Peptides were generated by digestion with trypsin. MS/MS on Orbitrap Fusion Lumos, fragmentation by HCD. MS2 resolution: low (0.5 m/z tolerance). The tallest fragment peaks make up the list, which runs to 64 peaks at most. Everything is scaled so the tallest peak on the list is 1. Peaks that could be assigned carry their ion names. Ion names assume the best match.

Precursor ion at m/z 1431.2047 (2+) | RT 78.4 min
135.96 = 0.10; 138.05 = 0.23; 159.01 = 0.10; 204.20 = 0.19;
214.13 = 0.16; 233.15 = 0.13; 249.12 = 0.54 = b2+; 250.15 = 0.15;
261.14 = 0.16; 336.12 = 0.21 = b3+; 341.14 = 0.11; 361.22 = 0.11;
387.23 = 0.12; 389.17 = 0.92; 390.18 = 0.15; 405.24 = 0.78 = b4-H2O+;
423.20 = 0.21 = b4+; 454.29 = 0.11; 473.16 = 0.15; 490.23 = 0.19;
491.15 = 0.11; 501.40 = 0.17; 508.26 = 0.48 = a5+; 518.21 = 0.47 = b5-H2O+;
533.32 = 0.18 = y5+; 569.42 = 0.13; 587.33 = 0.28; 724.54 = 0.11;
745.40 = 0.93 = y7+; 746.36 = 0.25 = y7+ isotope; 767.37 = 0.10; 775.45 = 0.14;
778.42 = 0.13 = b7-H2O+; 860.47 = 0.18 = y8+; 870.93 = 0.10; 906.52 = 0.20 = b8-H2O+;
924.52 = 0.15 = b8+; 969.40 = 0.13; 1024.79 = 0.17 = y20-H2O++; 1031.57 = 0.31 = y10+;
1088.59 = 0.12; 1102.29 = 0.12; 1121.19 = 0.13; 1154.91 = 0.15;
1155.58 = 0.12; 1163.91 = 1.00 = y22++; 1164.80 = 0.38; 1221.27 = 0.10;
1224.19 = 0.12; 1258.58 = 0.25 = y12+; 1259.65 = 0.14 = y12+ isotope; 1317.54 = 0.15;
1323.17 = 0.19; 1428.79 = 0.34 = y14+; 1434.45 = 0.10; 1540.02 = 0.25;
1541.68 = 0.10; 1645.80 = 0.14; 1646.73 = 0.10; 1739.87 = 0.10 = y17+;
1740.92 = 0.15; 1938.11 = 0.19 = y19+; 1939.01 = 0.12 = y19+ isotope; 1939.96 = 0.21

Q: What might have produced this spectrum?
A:
1. TM(+15.99)SSIPYQPTPTLGLNLGNDPDRGTSI, almost certain, 99%

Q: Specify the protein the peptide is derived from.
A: Glutamate receptor ionotropic, delta-2 (Grid2, Q61625), residues 981 to 1007.